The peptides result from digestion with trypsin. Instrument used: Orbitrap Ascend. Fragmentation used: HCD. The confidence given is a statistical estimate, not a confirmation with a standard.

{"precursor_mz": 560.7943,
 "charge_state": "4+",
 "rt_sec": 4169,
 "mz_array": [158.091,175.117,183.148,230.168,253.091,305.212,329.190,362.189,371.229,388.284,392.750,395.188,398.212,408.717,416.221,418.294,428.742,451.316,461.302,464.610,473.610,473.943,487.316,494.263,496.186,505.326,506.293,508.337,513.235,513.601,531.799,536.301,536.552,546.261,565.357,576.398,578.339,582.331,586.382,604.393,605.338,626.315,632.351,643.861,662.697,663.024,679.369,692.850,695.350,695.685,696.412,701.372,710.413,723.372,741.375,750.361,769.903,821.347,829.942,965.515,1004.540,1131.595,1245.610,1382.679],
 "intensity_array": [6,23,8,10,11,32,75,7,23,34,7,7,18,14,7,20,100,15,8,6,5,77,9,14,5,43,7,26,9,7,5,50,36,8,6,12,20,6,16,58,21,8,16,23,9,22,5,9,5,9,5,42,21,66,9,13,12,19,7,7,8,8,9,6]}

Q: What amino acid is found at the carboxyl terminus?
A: Arginine, symbol R.

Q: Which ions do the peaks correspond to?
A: 175.117 (y1 +R) | 329.190 (y3 +PG) | 496.186 (y4 +S[Phospho]) | 821.347 (y7 +PLD) | 692.850 (y9^2 +MK[TMTpro]) | 750.361 (y10^2 +D) | 546.261 (y11^3 +H) | 418.294 (b1 +[TMTpro]-L) | 505.326 (b2 +S) | 604.393 (b3 +V) | 371.229 (b4^2 +H) | 428.742 (b5^2 +D) | 494.263 (b6^2 +M) | 710.413 (b7^2 +K[TMTpro]) | 473.943 (b7^3) | 506.293 (b8^3 +P) | 582.331 (b10^3 +LD) | 158.091 (y1-17) | 398.212 (y4-98) | 513.235 (y5-98) | 626.315 (y6-98) | 723.372 (y7-98) | 362.189 (y7-98^2) | 578.339 (y8-98^2) | 643.861 (y9-98^2) | 701.372 (y10-98^2) | 769.903 (y11-98^2) | 487.316 (b2-18) | 586.382 (b3-18) | 576.398 (a3) | 536.301 (precursor-98^4) | 253.091 (HD internal) | 679.369 (DMK[TMTpro] internal) | 305.212 (whole tag) | 536.552 (precursor-98^4+i)

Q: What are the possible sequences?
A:
- [TMTpro]-LSVHDMK[TMTpro]PLDS[Phospho]PGR, probability 0.99

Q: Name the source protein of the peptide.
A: Thyroid receptor-interacting protein 11 (TRIP11, Q15643, Homo sapiens), residues 1881 to 1894; the same sequence is also encoded elsewhere (other genes: 1).